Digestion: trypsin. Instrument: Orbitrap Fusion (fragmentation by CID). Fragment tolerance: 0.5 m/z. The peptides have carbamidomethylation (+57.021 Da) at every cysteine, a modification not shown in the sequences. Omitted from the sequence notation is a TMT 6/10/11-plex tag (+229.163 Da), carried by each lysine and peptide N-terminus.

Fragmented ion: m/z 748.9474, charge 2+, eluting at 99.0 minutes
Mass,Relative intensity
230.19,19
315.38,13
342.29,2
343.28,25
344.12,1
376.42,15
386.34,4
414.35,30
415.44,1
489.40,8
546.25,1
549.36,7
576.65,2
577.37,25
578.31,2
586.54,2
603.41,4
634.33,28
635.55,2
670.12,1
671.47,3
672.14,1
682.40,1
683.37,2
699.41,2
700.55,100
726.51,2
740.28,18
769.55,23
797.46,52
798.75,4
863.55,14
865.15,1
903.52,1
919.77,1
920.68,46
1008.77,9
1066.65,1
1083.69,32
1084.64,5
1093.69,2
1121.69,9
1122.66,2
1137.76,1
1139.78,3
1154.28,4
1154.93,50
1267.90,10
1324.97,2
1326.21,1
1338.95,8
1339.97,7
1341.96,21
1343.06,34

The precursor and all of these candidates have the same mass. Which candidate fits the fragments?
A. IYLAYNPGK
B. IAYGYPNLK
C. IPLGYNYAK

B; IAYGYPNLK. b and y ions matched in the spectrum: 5 for A, 15 for B and 5 for C.

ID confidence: confident
Marked peaks: a1 315.38; b1 343.28; y1 376.42; a2 386.34; b2 414.35; b2 iso1 415.44; y2 489.40; a3 549.36; b3 577.37; b3 iso1 578.31; y3-NH3 586.54; y3 603.41; b4 634.33; y4 700.55; precursor-H2O++ 740.28; a5 769.55; b5 797.46; y5 863.55; y6 920.68; b7 1008.77; y7 1083.69; y7 iso1 1084.64; a8 1093.69; b8 1121.69; b8 iso1 1122.66; y8 1154.93